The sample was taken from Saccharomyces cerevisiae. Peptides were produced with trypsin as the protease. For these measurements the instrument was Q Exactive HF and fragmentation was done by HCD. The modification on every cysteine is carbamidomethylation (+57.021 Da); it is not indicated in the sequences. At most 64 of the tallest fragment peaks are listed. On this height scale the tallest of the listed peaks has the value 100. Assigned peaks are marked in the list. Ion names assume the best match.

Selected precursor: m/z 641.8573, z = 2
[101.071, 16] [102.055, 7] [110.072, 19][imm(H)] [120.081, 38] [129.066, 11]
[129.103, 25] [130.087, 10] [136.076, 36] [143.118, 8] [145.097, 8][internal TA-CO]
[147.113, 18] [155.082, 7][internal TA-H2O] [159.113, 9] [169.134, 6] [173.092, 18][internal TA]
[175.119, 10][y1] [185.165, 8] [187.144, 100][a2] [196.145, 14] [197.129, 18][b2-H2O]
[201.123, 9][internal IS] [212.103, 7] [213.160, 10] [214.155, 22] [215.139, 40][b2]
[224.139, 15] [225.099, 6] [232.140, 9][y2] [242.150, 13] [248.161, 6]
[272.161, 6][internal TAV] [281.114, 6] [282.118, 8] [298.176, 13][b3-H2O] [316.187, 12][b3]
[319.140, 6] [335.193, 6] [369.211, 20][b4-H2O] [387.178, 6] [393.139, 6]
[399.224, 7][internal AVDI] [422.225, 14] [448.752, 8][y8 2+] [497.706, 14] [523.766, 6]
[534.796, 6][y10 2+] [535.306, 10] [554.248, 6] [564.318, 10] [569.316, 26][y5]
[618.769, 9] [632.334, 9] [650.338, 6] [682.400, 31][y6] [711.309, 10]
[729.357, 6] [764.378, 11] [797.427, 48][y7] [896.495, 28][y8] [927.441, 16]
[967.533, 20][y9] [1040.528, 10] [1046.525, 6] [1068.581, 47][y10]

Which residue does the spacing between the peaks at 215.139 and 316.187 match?
Observed difference: 101.048. Matching residue: threonine (T). Residue mass: 101.048.

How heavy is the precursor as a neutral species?
The calculation (m/z − 1.00728) × 2 returns 1281.700 Da.

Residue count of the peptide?
The peptide has 12 residues.

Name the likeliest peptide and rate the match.
TITAVDISIHGR (high, 99%)

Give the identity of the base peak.
The signal at m/z 187.144 corresponds to a2, namely the first 2 residues (TI), charge 1+, minus CO.

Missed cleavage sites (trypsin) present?
Missed cleavages: none.